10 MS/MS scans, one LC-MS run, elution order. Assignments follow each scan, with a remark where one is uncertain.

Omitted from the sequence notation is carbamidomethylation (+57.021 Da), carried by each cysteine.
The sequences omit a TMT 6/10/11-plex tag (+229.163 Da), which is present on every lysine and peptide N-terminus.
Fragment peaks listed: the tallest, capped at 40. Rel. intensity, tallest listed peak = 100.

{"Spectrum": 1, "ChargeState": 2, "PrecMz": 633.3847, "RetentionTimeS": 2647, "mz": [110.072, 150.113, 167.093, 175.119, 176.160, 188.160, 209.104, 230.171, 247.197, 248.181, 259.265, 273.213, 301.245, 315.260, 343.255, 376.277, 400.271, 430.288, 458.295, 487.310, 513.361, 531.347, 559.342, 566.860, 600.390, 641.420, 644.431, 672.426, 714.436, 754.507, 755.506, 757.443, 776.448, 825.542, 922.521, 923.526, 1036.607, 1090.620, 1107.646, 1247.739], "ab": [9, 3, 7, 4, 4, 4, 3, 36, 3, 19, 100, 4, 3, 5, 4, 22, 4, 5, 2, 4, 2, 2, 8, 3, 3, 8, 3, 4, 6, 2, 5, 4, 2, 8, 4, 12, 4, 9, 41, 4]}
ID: IGIQLAHAGR isolated at M+1 (strong, 85%); another sequence or form (very weak, 15%)
Ion assignments:
mz,ion
110.072,H immonium
175.119,y1
230.171,intact tag
315.260,a1
343.255,b1
513.361,b3
641.420,b4
754.507,b5
755.506,b5 isotope
825.542,b6
922.521,y9
923.526,y9 isotope

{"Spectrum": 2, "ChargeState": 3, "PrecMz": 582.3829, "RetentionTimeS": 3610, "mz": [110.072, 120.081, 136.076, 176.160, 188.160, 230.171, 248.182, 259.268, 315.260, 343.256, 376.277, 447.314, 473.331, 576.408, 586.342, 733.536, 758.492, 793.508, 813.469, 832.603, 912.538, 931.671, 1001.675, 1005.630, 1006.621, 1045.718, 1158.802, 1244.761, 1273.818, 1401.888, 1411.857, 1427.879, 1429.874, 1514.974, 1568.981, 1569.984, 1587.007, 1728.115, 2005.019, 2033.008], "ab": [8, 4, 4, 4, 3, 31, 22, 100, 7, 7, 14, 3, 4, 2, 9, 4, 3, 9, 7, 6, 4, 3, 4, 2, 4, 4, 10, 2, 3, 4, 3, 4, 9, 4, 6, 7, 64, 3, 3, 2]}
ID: LQDLNVVKK isolated at M+1 (very strong, 99%)
Ion assignments:
mz,ion
230.171,intact tag
315.260,a1
343.256,b1
376.277,y1
586.342,b3
733.536,y2
813.469,b5
832.603,y3
912.538,b6
931.671,y4
1045.718,y5
1158.802,y6
1273.818,y7
1401.888,y8

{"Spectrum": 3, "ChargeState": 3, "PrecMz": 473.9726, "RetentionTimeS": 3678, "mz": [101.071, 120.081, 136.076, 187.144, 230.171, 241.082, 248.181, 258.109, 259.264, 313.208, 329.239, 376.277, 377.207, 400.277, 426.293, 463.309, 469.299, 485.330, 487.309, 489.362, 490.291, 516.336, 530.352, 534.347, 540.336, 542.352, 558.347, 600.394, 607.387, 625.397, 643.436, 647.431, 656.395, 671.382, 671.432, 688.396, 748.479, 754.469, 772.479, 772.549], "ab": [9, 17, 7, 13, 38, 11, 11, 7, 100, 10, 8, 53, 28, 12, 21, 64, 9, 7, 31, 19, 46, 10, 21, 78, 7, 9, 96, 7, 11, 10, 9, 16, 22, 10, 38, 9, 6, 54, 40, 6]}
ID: GISAITIASK isolated at M+1 (very strong, 99%)
Ion assignments:
mz,ion
230.171,intact tag
376.277,y1
400.277,b2
463.309,y2
469.299,b3-H2O
487.309,b3
516.336,y3-H2O
530.352,a4
534.347,y3
540.336,b4-H2O
558.347,b4
643.436,a5
647.431,y4
671.432,b5
748.479,y5
754.469,b6-H2O
772.479,b6

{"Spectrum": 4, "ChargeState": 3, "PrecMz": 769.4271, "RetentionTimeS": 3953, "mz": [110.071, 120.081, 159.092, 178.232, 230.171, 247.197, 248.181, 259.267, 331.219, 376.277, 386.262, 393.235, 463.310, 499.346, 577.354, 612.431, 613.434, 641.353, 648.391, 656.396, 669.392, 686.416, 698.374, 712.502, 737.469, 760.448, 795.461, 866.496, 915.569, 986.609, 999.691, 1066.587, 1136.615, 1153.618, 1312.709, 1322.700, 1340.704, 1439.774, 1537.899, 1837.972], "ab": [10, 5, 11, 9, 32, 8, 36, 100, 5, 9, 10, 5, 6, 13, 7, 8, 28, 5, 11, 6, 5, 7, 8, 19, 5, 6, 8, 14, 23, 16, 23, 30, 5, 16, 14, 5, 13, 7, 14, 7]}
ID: RSVNPPADSWVAFANSK isolated at M+2 (very strong, 99%)
Ion assignments:
mz,ion
120.081,F immonium
159.092,W immonium
230.171,intact tag
376.277,y1
463.310,y2
577.354,y3
648.391,y4
669.392,b4-NH3
686.416,b4
795.461,y5
866.496,y6
1066.587,b8
1153.618,b9

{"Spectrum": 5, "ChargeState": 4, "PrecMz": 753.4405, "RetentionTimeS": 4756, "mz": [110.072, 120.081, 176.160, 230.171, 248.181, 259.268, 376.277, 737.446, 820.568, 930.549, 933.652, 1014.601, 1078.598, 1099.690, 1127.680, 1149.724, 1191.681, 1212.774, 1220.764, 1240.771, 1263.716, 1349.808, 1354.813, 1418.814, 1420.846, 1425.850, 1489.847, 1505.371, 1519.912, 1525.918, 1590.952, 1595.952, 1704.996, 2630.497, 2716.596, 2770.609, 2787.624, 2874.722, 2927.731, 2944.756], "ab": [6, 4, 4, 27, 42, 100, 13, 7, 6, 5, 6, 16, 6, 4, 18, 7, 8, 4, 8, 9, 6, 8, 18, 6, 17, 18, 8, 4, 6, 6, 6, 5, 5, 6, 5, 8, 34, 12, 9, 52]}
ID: M[Oxidation]NKTELINAVAEASELSKK isolated at M+2 (very strong, 99%)
Ion assignments:
mz,ion
230.171,intact tag
376.277,y1
820.568,y3
933.652,y4
1014.601,b5-CH4SO
1078.598,b5
1127.680,b6-CH4SO
1149.724,y6
1191.681,b6
1220.764,y7
1240.771,b7-CH4SO
1349.808,y8
1354.813,b8-CH4SO
1418.814,b8
1420.846,y9
1425.850,b9-CH4SO
1489.847,b9
1519.912,y10
1590.952,y11
1595.952,b11-CH4SO
1704.996,y12

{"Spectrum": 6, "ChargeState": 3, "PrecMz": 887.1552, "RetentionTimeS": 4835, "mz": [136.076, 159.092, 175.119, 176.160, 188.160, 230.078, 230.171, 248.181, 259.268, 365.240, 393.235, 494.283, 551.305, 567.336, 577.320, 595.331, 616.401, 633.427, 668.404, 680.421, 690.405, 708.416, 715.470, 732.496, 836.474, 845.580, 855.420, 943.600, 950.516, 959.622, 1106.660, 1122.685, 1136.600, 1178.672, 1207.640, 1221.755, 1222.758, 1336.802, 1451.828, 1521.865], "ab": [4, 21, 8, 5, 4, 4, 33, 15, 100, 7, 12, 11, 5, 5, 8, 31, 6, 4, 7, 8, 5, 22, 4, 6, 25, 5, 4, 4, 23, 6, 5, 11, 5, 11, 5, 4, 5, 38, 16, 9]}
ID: YTTIQNWAN[Deamidated]NVYNLVTKR isolated at M+2 (moderate, 75%); YTTIQNWANN[Deamidated]VYNLVTKR isolated at M+2 (very weak, 10%)
Ion assignments, assuming the first:
mz,ion
136.076,Y immonium
159.092,W immonium
175.119,y1
230.078,int. N[Deamidated]N
230.171,intact tag
365.240,a1
393.235,b1
494.283,b2
567.336,a3
577.320,b3-H2O
595.331,b3
616.401,y3-NH3
633.427,y3
668.404,y9 2+
680.421,a4
690.405,b4-H2O
708.416,b4
715.470,y4-NH3
732.496,y4
836.474,b5
845.580,y5
950.516,b6
959.622,y6
1122.685,y7
1136.600,b7
1207.640,b8
1221.755,y8
1222.758,y8 isotope
1521.865,y11

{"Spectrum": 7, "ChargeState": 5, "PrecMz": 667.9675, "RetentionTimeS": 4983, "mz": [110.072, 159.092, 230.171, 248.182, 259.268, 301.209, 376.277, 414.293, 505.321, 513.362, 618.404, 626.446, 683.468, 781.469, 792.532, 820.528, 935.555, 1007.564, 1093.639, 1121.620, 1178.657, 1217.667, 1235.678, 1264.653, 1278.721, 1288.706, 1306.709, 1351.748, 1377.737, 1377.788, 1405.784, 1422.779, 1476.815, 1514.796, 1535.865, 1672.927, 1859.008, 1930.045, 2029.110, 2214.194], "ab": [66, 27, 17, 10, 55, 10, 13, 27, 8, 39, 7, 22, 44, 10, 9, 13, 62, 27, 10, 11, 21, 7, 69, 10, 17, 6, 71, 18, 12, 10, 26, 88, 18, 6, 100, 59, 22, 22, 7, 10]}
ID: AIVIGHDWGGAVAWHLASTRPEYLEK isolated at M+1 (very strong, 99%)
Ion assignments:
mz,ion
110.072,H immonium
159.092,W immonium
230.171,intact tag
301.209,b1
376.277,y1
414.293,b2
505.321,y2
513.362,b3
618.404,y3
626.446,b4
683.468,b5
781.469,y4
792.532,a6
820.528,b6
935.555,b7
1007.564,y6
1178.657,b9
1217.667,b10-H2O
1235.678,b10
1278.721,a11
1288.706,b11-H2O
1306.709,b11
1351.748,y9
1377.788,a12
1405.784,b12
1422.779,y10
1476.815,b13
1535.865,y11
1672.927,y12
1859.008,y13
1930.045,y14
2029.110,y15
2214.194,y18

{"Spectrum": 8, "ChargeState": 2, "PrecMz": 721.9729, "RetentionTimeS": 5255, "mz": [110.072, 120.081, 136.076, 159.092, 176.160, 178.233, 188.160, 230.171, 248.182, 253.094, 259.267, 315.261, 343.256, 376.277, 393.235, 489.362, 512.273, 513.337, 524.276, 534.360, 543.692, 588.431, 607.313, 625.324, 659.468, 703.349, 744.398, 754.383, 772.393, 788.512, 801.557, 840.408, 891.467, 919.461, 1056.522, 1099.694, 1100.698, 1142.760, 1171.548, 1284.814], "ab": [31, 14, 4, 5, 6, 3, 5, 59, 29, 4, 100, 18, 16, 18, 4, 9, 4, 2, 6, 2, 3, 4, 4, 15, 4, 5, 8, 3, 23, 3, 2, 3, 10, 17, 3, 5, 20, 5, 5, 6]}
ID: IPTLEAVLK isolated at M+1 (very strong, 99%)
Ion assignments:
mz,ion
230.171,intact tag
315.261,a1
343.256,b1
376.277,y1
489.362,y2
588.431,y3
659.468,y4
788.512,y5
1099.694,y8
1100.698,y8 isotope

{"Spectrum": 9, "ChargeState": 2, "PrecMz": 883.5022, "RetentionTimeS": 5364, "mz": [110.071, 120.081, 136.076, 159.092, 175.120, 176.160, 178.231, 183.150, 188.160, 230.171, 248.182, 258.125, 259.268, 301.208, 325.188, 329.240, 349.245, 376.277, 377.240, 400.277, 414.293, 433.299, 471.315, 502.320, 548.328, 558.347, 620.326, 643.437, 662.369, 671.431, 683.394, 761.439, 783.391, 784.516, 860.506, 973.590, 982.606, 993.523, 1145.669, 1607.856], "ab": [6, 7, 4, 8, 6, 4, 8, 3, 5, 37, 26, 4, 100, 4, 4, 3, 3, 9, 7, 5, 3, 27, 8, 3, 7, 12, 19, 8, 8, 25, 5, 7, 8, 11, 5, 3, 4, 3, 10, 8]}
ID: FQDYPINIGLLSR isolated at M+1 (moderate, 75%); another sequence or form (very weak, 25%)
Ion assignments:
mz,ion
120.081,F immonium
136.076,Y immonium
175.120,y1
230.171,intact tag
349.245,a1
377.240,b1
620.326,b3
783.391,b4
982.606,y9
993.523,b6
1145.669,y10

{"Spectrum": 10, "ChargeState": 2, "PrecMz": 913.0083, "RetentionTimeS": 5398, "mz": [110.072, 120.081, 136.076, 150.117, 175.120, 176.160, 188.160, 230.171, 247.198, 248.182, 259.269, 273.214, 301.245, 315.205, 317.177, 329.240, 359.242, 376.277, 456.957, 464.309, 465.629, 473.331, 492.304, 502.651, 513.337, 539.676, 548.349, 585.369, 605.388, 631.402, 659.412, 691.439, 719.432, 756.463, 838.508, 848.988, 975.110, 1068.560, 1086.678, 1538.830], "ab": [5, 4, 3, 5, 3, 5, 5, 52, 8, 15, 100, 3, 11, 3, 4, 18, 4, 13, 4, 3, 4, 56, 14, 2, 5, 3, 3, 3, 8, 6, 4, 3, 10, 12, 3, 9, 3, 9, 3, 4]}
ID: VYLNFSDPWPK isolated at M+1 (very strong, 99%)
Ion assignments:
mz,ion
120.081,F immonium
136.076,Y immonium
230.171,intact tag
301.245,a1
329.240,b1
376.277,y1
464.309,a2
473.331,y2
492.304,b2
605.388,b3
659.412,y3
691.439,a4
719.432,b4
756.463,y4
1068.560,b7

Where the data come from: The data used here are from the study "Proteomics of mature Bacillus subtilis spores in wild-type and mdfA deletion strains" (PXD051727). Taxon: Bacillus subtilis PY79. enzyme=trypsin. Mass spectrometer used: Orbitrap Fusion.